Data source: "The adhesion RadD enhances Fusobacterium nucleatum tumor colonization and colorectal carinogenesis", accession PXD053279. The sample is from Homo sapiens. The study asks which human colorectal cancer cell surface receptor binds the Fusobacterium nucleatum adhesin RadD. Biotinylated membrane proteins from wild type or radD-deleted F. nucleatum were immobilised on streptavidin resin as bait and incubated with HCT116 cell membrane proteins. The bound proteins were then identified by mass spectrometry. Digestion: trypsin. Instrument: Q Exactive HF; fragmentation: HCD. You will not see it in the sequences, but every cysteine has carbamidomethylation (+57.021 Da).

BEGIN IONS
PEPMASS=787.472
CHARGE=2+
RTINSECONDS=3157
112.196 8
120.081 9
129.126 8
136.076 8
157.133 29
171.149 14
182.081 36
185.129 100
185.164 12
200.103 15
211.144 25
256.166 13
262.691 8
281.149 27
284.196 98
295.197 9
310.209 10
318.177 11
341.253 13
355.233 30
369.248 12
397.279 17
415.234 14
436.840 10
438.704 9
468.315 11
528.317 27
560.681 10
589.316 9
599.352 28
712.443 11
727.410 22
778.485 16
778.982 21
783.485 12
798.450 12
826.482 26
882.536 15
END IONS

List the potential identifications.
ALVIAPLFGIAQVVY
Match confidence: near certain, 99%
Lower-ranked matches: none found

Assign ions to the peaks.
185.129	b2
284.196	b3
182.081	y1
157.133	a2
599.352	internal PLFGIA
281.149	y2
528.317	internal PLFGI
211.144	internal PL
397.279	b4
882.536	b9
200.103	internal AQ
415.234	internal PLFG
468.315	b5
120.081	imm F
136.076	imm Y

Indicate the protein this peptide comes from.
Mitochondrial glutamate carrier 1 (SLC25A22, Q9H936), residues 292 to 306.